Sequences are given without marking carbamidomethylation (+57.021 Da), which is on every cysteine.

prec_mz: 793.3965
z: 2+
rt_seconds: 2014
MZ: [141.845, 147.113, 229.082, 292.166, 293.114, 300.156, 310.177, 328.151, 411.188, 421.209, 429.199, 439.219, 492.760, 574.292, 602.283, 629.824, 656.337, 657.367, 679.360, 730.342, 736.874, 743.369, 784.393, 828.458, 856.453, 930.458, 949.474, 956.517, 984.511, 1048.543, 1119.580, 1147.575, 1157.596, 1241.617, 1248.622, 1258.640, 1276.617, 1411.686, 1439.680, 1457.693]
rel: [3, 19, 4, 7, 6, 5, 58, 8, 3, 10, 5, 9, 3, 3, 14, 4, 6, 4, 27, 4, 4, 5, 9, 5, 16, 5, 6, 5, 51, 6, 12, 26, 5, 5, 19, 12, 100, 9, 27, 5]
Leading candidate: [+42.0106]-ADVTARSLQYEYK
Confidence in the match: confident, 99%
PTMs: acetylation on the N-terminus | Formula: C70H108N18O24 | Monoisotopic mass: 1584.7784 Da | Error: +0.0 ppm | Explained intensity: 95% | Bond coverage: 11 of 12 | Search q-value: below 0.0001 | Precursor neutral mass: 1584.778 Da
What each peak is: 147.113 y1, 310.177 y2, 439.219 y3, 602.283 y4, 730.342 y5, 930.458 y7, 1157.596 y9, 1258.640 y10, 629.824 y10^2, 679.360 y11^2, 736.874 y12^2, 229.082 b2, 328.151 b3, 429.199 b4, 656.337 b6, 743.369 b7, 856.453 b8, 984.511 b9, 492.760 b9^2, 1147.575 b10, 574.292 b10^2, 1276.617 b11, 1439.680 b12, 292.166 y2-H2O, 421.209 y3-H2O, 1241.617 y10-NH3, 411.188 b4-H2O, 300.156 a3, 828.458 a8, 956.517 a9, 1119.580 a10, 1248.622 a11, 1411.686 a12, 784.393 parent-H2O^2, 293.114 YE internal

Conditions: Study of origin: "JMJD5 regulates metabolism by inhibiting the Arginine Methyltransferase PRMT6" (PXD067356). Species listed for the study: Homo sapiens and Mus musculus. For digestion, trypsin was used. Acquisition details: instrument Orbitrap Fusion Lumos, fragmentation HCD.